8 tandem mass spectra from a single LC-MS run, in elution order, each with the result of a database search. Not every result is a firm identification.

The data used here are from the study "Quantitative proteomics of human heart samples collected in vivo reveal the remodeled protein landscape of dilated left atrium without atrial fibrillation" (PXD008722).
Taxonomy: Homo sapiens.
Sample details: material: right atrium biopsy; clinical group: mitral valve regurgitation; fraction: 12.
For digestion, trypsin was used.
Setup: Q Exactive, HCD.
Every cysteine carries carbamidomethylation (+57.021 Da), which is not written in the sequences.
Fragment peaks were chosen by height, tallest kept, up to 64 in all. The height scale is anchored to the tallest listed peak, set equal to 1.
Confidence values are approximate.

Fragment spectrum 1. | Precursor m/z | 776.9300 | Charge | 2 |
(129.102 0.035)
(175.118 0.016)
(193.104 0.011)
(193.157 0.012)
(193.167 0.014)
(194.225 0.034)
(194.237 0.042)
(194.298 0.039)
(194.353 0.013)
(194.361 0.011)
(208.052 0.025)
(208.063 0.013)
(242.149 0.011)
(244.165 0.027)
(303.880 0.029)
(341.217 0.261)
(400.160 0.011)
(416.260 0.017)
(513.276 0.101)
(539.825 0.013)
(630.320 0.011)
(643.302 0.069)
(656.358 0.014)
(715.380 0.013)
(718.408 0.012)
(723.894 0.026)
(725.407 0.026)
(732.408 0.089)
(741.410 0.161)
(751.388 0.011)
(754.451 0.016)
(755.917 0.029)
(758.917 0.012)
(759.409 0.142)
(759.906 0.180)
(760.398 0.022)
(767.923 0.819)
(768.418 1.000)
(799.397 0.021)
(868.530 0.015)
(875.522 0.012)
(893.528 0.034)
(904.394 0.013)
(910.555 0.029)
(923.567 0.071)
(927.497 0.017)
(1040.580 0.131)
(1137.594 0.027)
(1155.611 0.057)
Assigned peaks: 643.302 y6 | 799.397 y7 | 927.497 y8 | 1040.580 y9 | 1155.611 y10 | 656.358 y11++ | 242.149 b2 | 513.276 b4 | 754.451 b6 | 910.555 b7 | 539.825 b9++ | 732.408 b12++ | 1137.594 y10-H2O | 893.528 b7-NH3 | 723.894 b12-NH3++ | 767.923 precursor-H2O++ | 768.418 precursor-NH3++
Hits:
- QIRDLKRPAQQEA 0.99
Matched intensity: 65%

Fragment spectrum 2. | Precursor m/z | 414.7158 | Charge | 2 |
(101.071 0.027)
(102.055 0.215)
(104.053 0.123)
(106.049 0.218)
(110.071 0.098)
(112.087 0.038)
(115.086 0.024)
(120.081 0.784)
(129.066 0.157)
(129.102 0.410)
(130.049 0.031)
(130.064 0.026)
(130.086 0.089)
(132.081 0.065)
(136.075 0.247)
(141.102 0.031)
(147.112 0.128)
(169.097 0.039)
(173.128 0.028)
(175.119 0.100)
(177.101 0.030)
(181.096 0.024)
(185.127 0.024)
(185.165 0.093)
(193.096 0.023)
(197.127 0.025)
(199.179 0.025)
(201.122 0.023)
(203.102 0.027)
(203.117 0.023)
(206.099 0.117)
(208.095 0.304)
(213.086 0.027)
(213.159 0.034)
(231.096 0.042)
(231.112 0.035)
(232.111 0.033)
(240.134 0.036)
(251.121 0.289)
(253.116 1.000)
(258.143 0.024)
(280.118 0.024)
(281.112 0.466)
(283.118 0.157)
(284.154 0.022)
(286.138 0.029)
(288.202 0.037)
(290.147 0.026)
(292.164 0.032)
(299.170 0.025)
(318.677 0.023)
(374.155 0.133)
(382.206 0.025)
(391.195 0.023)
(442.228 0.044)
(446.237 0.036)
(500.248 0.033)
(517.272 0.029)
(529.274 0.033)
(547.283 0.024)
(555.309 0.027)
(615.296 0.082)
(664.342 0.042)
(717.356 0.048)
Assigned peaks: -
Hits: no confident match

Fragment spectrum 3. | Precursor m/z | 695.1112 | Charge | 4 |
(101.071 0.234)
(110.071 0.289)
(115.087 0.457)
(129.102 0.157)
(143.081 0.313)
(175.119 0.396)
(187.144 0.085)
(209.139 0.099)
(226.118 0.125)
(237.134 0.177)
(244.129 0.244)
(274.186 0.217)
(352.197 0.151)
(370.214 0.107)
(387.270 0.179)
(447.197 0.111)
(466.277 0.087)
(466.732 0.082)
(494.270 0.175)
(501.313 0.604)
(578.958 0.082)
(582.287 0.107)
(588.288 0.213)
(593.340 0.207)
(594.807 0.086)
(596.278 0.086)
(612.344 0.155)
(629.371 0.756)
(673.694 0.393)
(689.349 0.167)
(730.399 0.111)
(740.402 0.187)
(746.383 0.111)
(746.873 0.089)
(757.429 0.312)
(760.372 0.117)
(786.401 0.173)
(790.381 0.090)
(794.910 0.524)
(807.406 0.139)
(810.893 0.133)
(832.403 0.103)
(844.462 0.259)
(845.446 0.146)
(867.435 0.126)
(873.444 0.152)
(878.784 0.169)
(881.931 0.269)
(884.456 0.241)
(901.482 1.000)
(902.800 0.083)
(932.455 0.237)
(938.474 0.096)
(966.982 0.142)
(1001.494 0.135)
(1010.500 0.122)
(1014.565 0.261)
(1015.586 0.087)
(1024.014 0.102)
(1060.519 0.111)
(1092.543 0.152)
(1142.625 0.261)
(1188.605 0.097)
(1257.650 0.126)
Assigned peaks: -
Hits: unidentified

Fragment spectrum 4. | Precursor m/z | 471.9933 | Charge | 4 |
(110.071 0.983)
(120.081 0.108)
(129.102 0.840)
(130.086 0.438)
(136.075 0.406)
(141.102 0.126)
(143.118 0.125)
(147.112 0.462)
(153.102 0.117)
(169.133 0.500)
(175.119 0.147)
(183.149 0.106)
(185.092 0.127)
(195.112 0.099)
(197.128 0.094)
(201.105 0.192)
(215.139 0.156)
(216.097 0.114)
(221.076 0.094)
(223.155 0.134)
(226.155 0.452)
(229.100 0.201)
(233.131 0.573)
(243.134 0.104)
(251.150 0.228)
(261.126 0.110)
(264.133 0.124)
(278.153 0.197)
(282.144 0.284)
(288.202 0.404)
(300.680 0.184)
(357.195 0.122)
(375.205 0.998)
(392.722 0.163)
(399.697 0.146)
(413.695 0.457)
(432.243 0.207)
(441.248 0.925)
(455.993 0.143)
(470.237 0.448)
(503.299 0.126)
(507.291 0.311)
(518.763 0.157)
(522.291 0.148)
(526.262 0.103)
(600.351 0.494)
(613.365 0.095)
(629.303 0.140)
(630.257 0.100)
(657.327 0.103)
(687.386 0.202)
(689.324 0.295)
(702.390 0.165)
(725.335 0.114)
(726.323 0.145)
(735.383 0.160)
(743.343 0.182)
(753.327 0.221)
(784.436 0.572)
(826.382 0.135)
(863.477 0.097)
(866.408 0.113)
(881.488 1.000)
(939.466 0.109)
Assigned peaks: -
Hits: no confident match

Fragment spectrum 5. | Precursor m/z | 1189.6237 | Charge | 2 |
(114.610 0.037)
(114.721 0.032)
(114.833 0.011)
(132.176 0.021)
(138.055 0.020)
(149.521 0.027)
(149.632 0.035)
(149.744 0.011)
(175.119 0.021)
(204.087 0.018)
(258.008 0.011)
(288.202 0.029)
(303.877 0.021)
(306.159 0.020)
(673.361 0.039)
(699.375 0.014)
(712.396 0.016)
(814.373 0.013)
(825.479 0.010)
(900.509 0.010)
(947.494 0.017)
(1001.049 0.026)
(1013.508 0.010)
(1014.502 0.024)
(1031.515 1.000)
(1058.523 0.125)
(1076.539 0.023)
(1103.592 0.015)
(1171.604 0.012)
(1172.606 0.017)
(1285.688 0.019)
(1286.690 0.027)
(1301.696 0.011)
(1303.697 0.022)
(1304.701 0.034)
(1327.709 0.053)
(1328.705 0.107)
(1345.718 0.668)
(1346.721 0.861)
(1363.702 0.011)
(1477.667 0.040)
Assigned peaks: -
Hits: none found

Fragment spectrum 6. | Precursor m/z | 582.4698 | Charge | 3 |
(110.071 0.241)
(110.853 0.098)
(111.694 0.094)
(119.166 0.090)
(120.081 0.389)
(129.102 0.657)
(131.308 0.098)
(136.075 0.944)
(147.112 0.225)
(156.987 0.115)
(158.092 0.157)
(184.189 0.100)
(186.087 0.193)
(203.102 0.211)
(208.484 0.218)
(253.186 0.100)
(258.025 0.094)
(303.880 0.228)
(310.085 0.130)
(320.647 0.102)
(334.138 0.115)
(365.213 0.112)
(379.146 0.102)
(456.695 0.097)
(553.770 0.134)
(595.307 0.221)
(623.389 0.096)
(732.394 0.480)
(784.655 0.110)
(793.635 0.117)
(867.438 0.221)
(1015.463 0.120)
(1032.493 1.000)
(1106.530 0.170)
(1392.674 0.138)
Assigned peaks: -
Hits: unidentified

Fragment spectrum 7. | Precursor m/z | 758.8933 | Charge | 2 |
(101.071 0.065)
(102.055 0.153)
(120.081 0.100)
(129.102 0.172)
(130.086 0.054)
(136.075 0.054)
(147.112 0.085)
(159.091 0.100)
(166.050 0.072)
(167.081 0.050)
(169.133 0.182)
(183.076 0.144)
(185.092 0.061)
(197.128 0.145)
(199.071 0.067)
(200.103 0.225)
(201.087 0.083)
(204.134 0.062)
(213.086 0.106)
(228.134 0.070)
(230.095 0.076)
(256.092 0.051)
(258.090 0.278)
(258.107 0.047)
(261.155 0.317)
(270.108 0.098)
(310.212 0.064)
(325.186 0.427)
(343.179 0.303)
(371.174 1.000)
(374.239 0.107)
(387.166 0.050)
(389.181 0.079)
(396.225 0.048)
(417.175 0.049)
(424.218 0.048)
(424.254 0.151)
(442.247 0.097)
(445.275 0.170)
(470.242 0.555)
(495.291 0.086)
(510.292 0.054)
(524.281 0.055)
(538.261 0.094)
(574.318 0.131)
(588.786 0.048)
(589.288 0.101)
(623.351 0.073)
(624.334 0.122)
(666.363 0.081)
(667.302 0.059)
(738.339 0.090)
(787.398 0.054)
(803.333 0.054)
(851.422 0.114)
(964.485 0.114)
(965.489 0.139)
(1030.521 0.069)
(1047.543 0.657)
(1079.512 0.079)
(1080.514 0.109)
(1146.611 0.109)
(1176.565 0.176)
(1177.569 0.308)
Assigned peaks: -
Hits: not identified

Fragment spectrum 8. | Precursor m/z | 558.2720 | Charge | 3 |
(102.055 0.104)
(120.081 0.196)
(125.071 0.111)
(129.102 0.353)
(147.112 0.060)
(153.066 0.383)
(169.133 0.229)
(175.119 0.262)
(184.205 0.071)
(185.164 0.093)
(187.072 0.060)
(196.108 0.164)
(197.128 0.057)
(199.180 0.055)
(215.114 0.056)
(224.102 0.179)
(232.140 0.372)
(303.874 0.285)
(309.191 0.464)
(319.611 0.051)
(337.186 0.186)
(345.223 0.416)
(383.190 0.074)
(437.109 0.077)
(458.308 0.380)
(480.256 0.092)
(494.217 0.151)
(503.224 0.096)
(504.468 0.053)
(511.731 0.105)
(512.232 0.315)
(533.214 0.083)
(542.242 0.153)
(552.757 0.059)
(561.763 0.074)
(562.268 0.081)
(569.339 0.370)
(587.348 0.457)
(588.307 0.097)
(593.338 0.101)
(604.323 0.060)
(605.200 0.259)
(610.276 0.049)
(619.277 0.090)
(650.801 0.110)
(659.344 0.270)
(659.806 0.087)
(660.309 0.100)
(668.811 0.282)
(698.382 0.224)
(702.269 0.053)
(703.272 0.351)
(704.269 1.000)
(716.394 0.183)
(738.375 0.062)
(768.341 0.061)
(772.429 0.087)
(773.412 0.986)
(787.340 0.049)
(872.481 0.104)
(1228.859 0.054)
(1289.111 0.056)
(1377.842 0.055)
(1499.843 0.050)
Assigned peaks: -
Hits: unidentified